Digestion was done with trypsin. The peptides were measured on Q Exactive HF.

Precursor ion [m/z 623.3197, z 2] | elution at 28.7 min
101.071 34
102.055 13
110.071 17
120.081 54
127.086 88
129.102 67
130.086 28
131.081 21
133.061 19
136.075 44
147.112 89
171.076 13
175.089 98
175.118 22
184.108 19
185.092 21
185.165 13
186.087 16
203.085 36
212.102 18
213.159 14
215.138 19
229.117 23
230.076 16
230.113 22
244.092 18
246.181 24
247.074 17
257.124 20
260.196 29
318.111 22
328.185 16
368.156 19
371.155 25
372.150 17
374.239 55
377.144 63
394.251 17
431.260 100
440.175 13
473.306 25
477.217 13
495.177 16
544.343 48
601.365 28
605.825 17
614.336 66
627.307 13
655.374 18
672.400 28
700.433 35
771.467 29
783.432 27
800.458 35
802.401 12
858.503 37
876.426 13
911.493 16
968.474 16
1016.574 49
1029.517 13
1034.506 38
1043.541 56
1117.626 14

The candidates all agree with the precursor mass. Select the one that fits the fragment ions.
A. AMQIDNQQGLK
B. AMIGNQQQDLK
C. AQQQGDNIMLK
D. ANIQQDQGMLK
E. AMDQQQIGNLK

(E)
Number of matched b and y ions: 5 for A, 4 for B, 2 for C, 3 for D and 10 for E.

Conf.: 99%
Marked peaks:
- y4, 431.260
- a2, 175.089
- y1, 147.112
- y1-H2O, 129.102
- y9, 1043.541
- y3, 374.239
- y5, 544.343
- b2, 203.085
- y7, 800.458
- imm Q, 101.071
- y2, 260.196
- y1-NH3, 130.086
- y6, 672.400
- y7-NH3, 783.432
- b3, 318.111
- y6-NH3, 655.374
- int. DQQ, 372.150
- y8-NH3, 911.493